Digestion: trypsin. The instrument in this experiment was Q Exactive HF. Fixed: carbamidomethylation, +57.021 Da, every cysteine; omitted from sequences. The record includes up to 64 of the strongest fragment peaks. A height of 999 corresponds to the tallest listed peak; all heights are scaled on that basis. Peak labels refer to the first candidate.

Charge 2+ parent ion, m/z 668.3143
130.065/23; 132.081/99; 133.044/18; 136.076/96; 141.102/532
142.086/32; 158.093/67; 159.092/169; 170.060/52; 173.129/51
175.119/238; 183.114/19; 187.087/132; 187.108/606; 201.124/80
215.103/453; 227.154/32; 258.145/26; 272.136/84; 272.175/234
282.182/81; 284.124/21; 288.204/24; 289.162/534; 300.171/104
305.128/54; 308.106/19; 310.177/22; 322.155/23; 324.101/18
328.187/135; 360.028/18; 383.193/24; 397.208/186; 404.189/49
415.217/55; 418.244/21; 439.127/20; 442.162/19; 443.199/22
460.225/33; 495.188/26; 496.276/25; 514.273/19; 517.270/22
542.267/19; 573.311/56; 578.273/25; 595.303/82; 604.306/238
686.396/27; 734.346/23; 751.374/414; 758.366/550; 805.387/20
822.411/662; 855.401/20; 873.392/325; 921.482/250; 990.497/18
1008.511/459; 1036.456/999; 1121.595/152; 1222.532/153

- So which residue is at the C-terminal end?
  R (arginine).

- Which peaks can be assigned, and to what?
  Imm-C(cam) (133.044), Imm-Y (136.076), y(1)-NH3 (158.093), Imm-W (159.092), y(1) (175.119), a(2) (272.175), y(2) (288.204), b(2) (300.171), y(3)-NH3 (418.244), int(DYC) (439.127), int(YDY) (442.162), y(4)-NH3 (578.273), y(4) (595.303), y(5) (758.366), y(6) (873.392), y(7) (1036.456), y(8) (1222.532)

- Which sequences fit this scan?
  IWYDYCFLR, high
Further peaks fit a co-eluting peptide: DVLSVAFSIDNR (2+, m/z 668.35): b(2) (215.103), y(2) (289.162), b(3) (328.187), y(3) (404.189), b(4) (415.217), y(4) (517.270), y(5) (604.306), y(6) (751.374), y(7) (822.411), y(8) (921.482), y(9) (1008.511), y(10) (1121.595)